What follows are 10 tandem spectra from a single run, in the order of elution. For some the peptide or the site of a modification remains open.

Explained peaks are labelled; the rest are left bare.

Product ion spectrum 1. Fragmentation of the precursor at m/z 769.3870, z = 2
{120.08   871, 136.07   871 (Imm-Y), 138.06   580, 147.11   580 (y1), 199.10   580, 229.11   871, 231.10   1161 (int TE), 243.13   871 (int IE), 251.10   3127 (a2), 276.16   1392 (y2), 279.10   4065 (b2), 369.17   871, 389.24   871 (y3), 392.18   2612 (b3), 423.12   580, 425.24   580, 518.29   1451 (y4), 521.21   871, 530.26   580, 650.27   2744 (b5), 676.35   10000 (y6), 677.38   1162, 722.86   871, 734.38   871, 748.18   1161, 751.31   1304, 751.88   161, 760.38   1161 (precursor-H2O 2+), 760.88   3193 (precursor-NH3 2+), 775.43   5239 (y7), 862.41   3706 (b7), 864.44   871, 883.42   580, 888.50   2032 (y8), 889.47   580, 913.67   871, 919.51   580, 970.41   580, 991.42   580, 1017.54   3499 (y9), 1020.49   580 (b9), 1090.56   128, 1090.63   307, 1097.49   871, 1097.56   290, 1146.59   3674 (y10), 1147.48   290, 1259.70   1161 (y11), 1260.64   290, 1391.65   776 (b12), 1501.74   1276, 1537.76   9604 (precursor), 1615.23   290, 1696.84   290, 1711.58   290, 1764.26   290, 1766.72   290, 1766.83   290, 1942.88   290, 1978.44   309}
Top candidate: DYIEELVGTELEK
ID confidence: 99%
Other possibilities: none

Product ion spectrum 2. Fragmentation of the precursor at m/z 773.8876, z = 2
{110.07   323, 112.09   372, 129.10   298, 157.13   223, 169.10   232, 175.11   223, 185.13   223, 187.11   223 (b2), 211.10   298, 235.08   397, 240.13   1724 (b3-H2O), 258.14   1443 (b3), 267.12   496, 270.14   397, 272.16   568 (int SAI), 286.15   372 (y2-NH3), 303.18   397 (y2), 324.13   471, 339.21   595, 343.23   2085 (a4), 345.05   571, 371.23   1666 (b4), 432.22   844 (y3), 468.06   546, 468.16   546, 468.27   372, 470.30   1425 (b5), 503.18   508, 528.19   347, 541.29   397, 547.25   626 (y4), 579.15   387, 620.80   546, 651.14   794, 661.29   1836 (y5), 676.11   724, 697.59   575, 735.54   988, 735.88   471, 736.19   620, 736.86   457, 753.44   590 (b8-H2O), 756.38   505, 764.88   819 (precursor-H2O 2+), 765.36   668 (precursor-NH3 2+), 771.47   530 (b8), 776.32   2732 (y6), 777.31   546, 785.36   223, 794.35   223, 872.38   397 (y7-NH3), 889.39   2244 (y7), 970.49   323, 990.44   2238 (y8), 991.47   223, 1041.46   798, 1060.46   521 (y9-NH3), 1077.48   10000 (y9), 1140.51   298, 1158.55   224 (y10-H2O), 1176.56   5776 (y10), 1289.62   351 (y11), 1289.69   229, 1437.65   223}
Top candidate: VSAIVSTLDNDEQR
ID confidence: 99%
Other possibilities: none

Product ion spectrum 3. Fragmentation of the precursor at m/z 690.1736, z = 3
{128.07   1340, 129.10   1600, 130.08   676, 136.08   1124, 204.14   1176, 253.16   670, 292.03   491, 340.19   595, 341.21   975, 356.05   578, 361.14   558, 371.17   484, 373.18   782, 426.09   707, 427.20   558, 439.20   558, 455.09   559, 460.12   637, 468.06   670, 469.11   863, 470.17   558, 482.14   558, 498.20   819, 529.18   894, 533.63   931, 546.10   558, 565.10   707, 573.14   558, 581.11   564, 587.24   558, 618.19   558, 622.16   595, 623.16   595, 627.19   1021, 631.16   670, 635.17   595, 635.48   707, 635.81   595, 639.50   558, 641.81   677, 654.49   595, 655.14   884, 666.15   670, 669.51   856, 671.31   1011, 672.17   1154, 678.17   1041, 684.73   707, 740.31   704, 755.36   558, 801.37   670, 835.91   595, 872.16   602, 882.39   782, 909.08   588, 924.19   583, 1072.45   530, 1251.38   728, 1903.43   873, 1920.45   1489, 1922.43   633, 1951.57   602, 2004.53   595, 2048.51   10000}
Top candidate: none found

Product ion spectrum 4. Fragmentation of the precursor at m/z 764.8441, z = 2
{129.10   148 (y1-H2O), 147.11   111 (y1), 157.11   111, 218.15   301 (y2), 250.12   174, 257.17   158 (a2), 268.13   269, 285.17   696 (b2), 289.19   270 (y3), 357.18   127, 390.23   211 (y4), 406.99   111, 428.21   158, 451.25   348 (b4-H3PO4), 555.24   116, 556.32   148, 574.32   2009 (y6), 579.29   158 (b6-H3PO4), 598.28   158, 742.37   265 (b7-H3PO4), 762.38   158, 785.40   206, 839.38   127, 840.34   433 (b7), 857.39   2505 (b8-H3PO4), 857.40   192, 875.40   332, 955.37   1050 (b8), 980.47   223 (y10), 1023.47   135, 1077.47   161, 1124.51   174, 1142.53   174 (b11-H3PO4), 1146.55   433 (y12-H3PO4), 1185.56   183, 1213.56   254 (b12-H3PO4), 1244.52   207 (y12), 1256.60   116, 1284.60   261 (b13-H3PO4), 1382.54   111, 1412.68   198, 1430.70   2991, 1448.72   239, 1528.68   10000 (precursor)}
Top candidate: RQPS(ph)GAYDPSTAAK
ID confidence: 99%
Other possibilities: none

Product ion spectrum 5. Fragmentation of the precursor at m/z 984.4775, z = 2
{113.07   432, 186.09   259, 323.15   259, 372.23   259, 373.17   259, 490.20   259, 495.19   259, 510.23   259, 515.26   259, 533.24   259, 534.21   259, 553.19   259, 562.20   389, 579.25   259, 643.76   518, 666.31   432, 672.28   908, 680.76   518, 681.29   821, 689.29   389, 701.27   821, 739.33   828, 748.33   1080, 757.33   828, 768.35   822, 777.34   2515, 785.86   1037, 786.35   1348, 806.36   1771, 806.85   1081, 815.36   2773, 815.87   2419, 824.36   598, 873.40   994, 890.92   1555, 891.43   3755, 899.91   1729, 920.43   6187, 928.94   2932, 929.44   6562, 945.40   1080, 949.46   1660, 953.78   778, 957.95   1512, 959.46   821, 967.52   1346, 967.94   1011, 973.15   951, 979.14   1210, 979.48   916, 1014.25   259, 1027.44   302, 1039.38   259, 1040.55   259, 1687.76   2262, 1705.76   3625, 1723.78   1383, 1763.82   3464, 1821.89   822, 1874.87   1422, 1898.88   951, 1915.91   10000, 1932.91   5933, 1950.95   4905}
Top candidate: no peptide assigned

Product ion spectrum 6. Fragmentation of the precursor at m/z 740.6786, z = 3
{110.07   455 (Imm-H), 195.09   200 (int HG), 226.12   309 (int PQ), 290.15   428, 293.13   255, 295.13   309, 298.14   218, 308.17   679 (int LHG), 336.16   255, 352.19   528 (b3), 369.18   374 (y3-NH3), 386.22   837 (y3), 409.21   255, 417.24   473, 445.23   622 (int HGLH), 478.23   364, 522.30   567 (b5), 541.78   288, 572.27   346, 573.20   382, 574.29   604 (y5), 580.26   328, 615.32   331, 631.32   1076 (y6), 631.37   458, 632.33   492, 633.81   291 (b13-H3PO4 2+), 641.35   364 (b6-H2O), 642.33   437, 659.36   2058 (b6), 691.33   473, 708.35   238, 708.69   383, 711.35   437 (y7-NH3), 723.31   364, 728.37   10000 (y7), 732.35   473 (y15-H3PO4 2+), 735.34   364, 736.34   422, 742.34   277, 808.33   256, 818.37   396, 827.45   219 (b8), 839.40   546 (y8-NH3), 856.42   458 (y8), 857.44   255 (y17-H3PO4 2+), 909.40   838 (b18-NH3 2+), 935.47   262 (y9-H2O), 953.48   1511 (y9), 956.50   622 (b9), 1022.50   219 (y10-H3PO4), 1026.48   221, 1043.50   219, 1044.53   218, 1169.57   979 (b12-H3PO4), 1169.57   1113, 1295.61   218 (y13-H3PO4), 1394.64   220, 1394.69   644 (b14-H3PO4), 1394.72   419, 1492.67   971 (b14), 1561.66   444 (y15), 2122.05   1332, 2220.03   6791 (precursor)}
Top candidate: TLHGLHPAESGS(ph)PQPGSTPNR
ID confidence: 90%
Other possibilities: TLHGLHPAES(ph)GSPQPGSTPNR (confidence 10%)
Localization is not certain.

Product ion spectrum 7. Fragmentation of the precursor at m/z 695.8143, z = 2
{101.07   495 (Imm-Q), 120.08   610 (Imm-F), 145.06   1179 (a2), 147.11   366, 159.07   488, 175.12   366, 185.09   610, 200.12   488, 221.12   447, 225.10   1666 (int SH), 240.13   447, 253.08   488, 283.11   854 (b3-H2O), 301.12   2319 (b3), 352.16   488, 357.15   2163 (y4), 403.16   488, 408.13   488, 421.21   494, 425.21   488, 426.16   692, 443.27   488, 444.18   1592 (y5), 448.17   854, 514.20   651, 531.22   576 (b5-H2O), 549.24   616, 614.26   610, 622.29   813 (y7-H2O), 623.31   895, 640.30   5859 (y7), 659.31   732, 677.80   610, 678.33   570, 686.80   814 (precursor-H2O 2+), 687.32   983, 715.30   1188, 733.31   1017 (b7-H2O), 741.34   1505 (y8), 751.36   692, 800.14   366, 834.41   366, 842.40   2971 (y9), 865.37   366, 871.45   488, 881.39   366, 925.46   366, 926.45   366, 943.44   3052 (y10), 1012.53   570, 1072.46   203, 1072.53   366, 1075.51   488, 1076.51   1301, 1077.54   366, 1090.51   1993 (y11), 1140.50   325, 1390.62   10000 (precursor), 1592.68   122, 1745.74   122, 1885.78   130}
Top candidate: DGQFTTTPVSHSGG
ID confidence: 99%
Other possibilities: none

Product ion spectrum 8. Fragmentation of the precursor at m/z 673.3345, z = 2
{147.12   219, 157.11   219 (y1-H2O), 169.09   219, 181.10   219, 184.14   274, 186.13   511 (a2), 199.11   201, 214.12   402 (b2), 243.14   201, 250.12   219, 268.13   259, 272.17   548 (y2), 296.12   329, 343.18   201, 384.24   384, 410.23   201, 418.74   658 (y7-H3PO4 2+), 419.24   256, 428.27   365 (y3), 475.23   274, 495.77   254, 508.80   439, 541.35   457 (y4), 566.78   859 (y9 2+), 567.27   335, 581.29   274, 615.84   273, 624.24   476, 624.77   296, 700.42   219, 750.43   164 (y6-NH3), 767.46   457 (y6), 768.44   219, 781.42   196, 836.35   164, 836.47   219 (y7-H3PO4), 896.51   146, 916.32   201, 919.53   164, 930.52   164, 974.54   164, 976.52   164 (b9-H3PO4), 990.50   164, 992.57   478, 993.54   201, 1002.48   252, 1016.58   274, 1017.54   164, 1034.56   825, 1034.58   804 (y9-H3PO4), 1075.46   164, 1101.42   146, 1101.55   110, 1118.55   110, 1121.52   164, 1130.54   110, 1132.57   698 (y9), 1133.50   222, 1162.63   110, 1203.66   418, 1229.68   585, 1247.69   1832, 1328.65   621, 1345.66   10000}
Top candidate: NVPTS(ph)PELRPR
ID confidence: 98%
Other possibilities: none

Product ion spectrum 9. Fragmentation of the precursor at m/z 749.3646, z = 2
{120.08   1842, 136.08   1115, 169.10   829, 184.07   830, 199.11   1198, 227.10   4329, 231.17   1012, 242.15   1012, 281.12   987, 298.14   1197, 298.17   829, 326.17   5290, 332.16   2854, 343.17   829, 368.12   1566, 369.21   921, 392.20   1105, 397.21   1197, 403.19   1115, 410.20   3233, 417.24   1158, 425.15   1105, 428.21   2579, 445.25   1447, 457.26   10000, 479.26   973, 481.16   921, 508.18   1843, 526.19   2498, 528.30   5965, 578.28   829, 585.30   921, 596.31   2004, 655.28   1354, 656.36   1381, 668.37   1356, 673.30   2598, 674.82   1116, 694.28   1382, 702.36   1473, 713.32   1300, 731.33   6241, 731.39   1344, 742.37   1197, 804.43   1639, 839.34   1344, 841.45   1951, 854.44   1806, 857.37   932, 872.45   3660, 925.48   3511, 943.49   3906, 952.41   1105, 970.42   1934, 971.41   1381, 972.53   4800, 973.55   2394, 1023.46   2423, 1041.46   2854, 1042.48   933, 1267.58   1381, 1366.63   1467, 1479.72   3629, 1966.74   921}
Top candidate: unknown

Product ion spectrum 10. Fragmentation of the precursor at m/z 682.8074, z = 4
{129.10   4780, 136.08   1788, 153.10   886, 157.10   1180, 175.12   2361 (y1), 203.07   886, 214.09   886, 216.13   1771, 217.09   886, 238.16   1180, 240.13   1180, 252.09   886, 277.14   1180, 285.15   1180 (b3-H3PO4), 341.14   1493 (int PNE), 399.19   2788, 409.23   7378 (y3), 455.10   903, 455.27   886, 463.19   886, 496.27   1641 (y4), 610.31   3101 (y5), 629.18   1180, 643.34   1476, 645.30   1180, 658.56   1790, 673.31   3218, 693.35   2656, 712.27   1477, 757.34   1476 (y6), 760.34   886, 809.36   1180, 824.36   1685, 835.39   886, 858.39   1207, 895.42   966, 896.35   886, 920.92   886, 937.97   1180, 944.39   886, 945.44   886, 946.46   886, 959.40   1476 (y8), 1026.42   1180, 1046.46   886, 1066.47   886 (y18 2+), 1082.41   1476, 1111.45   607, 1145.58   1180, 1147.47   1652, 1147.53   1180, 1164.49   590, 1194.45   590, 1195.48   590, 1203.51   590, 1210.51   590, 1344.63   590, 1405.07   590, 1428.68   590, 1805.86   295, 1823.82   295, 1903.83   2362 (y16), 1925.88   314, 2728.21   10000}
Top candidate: SKS(ph)TLDLPTRPNEYSSDM(ox)NSPHR
ID confidence: 65%
Other possibilities: SKST(ph)LDLPTRPNEYSSDM(ox)NSPHR (confidence 10%); S(ph)KSTLDLPTRPNEYSSDM(ox)NSPHR (confidence 10%)
Localization is not certain.

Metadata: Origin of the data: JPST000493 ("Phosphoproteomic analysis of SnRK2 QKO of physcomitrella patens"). The study looks for phosphoproteins that act downstream of SnRK2 protein kinases in abscisic acid (ABA) signalling in the moss Physcomitrella patens. Phosphoproteomes of a SnRK2 quadruple knockout mutant were measured by label-free LC-MS/MS, presumably alongside wild type. The sample: organism: Physcomitrella patens. Enzyme: trypsin. Data acquired on TripleTOF 5600.